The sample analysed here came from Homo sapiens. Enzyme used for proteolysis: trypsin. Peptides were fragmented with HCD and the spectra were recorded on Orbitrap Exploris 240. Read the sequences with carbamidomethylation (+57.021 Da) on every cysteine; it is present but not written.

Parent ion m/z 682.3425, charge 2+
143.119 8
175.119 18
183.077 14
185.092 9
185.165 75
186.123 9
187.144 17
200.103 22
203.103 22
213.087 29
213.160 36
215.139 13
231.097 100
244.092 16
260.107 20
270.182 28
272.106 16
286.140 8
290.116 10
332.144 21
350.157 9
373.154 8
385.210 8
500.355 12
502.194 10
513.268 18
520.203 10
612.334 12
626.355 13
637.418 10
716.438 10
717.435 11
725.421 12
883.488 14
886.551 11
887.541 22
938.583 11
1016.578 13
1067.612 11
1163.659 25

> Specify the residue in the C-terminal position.
T, threonine.

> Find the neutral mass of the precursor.
A neutral mass of 1362.670 Da follows from (m/z − 1.00728) × 2.

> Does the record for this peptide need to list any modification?
No.

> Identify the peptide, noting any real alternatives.
1) IVGLDQVTGMTET 99%

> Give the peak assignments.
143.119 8 n/a
175.119 18 n/a
183.077 14 n/a
185.092 9 n/a
185.165 75 a2
186.123 9 n/a
187.144 17 n/a
200.103 22 n/a
203.103 22 n/a
213.087 29 n/a
213.160 36 b2
215.139 13 n/a
231.097 100 y2-H2O
244.092 16 DQ internal
260.107 20 n/a
270.182 28 b3
272.106 16 TGM-H2O internal
286.140 8 GLD internal
290.116 10 TGM internal
332.144 21 y3-H2O
350.157 9 y3
373.154 8 n/a
385.210 8 VGLD internal
500.355 12 n/a
502.194 10 n/a
513.268 18 n/a
520.203 10 y5-H2O
612.334 12 n/a
626.355 13 b6
637.418 10 n/a
716.438 10 n/a
717.435 11 n/a
725.421 12 b7
883.488 14 b9
886.551 11 n/a
887.541 22 n/a
938.583 11 n/a
1016.578 13 n/a
1067.612 11 n/a
1163.659 25 n/a

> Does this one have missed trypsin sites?
No missed cleavages.